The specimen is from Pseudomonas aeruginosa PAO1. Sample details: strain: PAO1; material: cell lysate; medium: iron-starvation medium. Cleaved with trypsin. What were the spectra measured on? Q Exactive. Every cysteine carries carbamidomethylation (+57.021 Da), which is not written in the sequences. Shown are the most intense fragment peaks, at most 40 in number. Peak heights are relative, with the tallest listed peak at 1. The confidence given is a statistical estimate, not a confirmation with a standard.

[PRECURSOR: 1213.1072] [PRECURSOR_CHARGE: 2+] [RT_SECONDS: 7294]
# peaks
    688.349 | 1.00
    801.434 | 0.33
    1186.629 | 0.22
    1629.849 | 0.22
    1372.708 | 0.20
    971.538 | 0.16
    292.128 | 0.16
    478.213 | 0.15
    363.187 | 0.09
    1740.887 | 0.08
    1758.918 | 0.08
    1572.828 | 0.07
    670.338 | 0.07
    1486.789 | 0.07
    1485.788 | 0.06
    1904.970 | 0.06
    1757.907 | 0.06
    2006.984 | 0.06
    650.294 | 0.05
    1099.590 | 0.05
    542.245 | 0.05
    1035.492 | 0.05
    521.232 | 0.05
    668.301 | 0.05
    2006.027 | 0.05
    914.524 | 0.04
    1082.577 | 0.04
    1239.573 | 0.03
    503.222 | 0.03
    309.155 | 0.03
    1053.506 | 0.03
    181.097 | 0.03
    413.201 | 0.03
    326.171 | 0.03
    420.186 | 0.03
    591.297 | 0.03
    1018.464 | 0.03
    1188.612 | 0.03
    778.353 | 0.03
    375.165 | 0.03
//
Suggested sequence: GAYQTFQGSLWSQGILPIDSEK
Certainty: confident, 99%
Mods: none
Molecular formula: C110H165N27O35
Calculated mass: 2424.1961 Da
Error: +1.5 ppm
Intensity explained: 95%
Bond coverage: 17 of 21
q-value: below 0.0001
Source protein: Ribonucleoside-diphosphate reductase (nrdA, Q9I4I1)
Neutral mass: 2424.200 Da
Fragment matches:
  292.128 b3
  326.171 internal PID
  363.187 y3
  413.201 internal PIDS
  420.186 b4
  478.213 y4
  503.222 b5-H2O
  521.232 b5
  542.245 internal PIDSE
  591.297 y5
  650.294 b6-H2O
  668.301 b6
  670.338 y6-H2O
  688.349 y6
  778.353 b7-H2O
  801.434 y7
  914.524 y8
  971.538 y9
  1035.492 b10-H2O
  1053.506 b10
  1082.577 y10-NH3
  1099.590 y10
  1186.629 y11
  1239.573 b11
  1372.708 y12
  1485.788 y13
  1486.789 y13 M+1
  1572.828 y14
  1629.849 y15
  1740.887 y16-NH3
  1757.907 y16
  1758.918 y16 M+1
  1904.970 y17
  2006.027 y18